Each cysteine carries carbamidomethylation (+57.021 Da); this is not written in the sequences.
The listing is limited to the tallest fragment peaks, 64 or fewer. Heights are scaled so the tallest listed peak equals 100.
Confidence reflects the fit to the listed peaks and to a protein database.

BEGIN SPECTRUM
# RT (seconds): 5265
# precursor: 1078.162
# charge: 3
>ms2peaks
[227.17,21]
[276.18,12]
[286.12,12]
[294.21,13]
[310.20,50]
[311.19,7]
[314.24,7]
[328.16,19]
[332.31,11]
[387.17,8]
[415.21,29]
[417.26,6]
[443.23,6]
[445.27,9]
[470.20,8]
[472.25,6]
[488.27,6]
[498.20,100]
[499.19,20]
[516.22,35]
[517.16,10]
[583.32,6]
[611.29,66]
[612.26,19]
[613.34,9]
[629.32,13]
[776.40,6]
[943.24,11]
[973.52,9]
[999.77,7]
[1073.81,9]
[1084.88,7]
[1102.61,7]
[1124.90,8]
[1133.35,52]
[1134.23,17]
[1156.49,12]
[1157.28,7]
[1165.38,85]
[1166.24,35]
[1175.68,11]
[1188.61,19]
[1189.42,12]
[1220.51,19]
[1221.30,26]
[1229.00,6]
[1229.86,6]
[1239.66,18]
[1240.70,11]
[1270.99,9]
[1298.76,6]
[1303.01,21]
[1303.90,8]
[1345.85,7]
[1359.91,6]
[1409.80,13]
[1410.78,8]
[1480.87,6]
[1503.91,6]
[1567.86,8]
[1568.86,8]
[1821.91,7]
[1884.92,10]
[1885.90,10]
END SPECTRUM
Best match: (fo)-CPETLFQPSFIGMESAGIHETTYNSIM(ox)K
Match confidence: probable
Modified residues: formylation on the N-terminus and oxidation on M27 | Explained intensity: 56% | Bonds covered: 14 of 27 | Neutral mass: 3231.464 Da | Residues the ladder does not order: C1-P2, P8-F10, G12-E14, A16-I18, T21-I26, M27-K28
Annotation:
  276.18 y2-H2O
  286.12 b2
  294.21 y2
  387.17 a3
  415.21 b3
  488.27 a4
  498.20 b4-H2O
  499.19 b4-H2O isotope
  516.22 b4
  517.16 b4 isotope
  611.29 b5-H2O
  612.26 b5-H2O isotope
  629.32 b5
  776.40 b6
  943.24 y17++
  973.52 y8
  999.77 y18++
  1102.61 y9
  1165.38 y21++
  1229.00 y22++
  1239.66 y10
  1240.70 y10 isotope
  1303.01 y23++
  1409.80 y12 or y25++
  1480.87 y13
  1567.86 y14
  1568.86 y14 isotope
  1884.92 y17
  1885.90 y17 isotope

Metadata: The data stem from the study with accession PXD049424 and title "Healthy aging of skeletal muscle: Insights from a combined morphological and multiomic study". Sample organism: Homo sapiens. Conditions of this sample: material: skeletal muscle biopsy; clinical group: healthy (no neuromuscular disorder); extract: whole tissue protein lysate, tryptic digest. enzyme=trypsin. The measurements used Orbitrap Fusion Lumos as the mass spectrometer and HCD for fragmentation. Low-resolution MS/MS; allow 0.5 m/z on fragment masses.